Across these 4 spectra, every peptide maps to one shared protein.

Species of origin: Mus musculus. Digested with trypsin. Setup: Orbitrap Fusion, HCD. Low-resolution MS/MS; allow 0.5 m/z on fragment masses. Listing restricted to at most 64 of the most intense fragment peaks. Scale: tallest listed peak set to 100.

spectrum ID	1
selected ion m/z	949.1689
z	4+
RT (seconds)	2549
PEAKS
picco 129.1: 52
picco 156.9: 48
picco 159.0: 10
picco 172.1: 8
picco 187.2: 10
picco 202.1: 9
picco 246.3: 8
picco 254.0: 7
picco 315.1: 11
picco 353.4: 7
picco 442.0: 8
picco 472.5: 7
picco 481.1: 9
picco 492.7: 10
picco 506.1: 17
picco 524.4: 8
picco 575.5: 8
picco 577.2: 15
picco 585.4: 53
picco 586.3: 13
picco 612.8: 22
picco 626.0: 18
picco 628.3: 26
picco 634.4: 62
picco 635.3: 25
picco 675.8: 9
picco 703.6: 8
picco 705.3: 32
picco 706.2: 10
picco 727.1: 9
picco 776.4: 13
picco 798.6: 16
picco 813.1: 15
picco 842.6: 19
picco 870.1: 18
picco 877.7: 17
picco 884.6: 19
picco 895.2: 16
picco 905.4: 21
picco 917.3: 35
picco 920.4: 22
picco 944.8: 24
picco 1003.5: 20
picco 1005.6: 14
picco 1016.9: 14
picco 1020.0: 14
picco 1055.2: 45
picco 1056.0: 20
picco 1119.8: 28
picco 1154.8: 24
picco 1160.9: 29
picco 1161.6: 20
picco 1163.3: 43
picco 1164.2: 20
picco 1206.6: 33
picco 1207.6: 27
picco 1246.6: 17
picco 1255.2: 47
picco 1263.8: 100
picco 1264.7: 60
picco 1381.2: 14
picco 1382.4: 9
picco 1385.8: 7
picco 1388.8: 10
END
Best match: DAKPESPSEGNGVNSSENQNQEHAGPVEEAAGAMEAR - 99%
Ion assignments: y1-H2O = 156.9 | a2 = 159.0 | b2 = 187.2 | y2 = 246.3 | y4++ = 254.0 | b3 = 315.1 | y7++ = 353.4 | y4 = 506.1 | b5-NH3 = 524.4 | y5 = 577.2 | b12++ = 585.4 | b6 = 628.3 | y6 = 634.4 | y6 isotope = 635.3 | y20+++ = 703.6 | y7 = 705.3 | y7 isotope = 706.2 | y8 = 776.4 | y16++ or b23+++ = 813.1 | y9 = 905.4 | parent-H2O++++ = 944.8 | y20++ = 1055.2 | y21++ = 1119.8 | y22++ = 1163.3 | y23++ = 1206.6 | y24++ = 1263.8

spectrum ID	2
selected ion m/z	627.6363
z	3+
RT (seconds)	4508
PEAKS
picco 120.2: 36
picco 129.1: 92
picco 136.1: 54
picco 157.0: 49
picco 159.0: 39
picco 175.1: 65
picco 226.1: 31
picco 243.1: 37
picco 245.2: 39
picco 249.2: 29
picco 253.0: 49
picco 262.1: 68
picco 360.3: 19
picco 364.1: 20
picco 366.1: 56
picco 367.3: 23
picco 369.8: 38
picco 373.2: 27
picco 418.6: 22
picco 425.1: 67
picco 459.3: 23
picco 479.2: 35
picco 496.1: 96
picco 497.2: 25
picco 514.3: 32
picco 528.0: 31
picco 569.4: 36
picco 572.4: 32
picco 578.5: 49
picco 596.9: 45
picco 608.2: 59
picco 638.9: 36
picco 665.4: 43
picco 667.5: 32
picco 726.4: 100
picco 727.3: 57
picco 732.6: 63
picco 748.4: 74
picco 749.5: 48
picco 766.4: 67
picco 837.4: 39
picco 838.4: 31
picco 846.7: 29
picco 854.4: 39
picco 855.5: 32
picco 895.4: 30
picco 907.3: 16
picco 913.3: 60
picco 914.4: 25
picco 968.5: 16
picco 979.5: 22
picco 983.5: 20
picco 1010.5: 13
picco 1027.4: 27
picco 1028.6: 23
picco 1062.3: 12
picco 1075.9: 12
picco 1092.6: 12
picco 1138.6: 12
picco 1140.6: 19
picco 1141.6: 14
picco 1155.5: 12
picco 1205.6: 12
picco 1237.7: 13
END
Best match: DHLLEGTFNQVMAYSR - 99%
Ion assignments: immonium F = 120.2 | immonium Y = 136.1 | y1-H2O = 157.0 | y1 = 175.1 | b2 = 253.0 | y2 = 262.1 | y6++ = 364.1 | b3 = 366.1 | y3 = 425.1 | b4 = 479.2 | y4 = 496.1 | y4 isotope = 497.2 | b9++ = 514.3 | b10++ = 578.5 | b5 = 608.2 | b6 = 665.4 | y6 = 726.4 | y6 isotope = 727.3 | b7 = 766.4 | y7 = 854.4 | b8 = 913.3 | b8 isotope = 914.4 | y8 = 968.5 | b9 = 1027.4 | b10 = 1155.5

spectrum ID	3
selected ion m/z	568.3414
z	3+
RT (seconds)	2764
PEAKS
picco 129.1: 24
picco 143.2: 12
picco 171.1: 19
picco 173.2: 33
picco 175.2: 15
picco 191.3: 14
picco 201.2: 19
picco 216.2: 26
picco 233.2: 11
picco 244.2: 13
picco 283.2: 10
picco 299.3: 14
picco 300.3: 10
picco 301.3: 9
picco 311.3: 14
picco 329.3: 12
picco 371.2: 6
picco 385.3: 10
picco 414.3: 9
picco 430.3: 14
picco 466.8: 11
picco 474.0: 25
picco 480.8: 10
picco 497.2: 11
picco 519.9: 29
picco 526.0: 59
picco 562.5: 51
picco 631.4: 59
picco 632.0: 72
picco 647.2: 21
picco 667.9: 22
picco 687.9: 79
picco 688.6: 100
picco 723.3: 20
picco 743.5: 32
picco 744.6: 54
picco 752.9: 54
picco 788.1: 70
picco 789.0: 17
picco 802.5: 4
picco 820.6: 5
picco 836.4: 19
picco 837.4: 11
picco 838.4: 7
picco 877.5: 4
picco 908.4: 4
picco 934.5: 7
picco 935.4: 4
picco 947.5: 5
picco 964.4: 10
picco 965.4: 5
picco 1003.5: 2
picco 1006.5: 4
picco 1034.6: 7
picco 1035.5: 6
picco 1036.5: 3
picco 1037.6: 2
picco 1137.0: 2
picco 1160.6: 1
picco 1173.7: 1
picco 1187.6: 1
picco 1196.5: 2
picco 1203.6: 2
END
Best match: GASLLARPGHSLIAAIR - 99%
Ion assignments: b2 = 129.1 | y1 = 175.2 | b3 = 216.2 | b4-H2O = 311.3 | b4 = 329.3 | a5 = 414.3 | y4 = 430.3 | b10++ = 480.8 | y15+++ = 526.0 | parent-H2O+++ = 562.5 | y12++ = 631.4 | y13++ = 687.9 | y7 = 743.5 | y14++ = 744.6 | y15++ = 788.1 | y10 = 1034.6 | b12 = 1160.6

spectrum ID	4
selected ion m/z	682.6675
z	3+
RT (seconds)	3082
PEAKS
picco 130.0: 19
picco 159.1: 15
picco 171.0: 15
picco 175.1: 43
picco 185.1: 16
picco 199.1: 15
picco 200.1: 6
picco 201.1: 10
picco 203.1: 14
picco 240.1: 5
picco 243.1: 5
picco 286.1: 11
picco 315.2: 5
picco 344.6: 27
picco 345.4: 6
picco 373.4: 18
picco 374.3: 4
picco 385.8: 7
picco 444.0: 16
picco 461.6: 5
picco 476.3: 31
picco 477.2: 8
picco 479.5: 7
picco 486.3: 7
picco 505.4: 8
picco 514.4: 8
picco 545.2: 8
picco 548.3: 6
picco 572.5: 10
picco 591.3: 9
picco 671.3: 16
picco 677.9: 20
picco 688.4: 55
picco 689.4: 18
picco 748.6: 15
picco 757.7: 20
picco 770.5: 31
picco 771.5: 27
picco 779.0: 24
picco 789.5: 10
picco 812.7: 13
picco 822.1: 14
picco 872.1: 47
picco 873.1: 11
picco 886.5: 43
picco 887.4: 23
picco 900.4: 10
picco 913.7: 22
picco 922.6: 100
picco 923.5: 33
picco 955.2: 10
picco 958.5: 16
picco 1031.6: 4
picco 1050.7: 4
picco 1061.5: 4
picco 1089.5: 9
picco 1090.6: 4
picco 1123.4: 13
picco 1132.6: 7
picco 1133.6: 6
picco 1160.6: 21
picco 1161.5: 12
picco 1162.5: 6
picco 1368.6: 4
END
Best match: TTTWQRPSMAPTPDGMIR - 99%
Ion assignments: immonium W = 159.1 | y1 = 175.1 | b2-H2O = 185.1 | b2 = 203.1 | b3-H2O = 286.1 | y6++ = 344.6 | y8++ = 444.0 | y4 = 476.3 | y4 isotope = 477.2 | b9++ or y10++ = 545.2 | y5 = 591.3 | y6 = 688.4 | y6 isotope = 689.4 | y14++ = 779.0 | y7 = 789.5 | y15++ = 872.1 | y8 = 886.5 | y8 isotope = 887.4 | y16-H2O++ = 913.7 | y16++ = 922.6 | b8 = 958.5 | b9 = 1089.5 | b9 isotope = 1090.6 | b10 = 1160.6 | b10 isotope = 1161.5

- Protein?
  E3 ubiquitin-protein ligase HECW1 (Hecw1, Q8K4P8).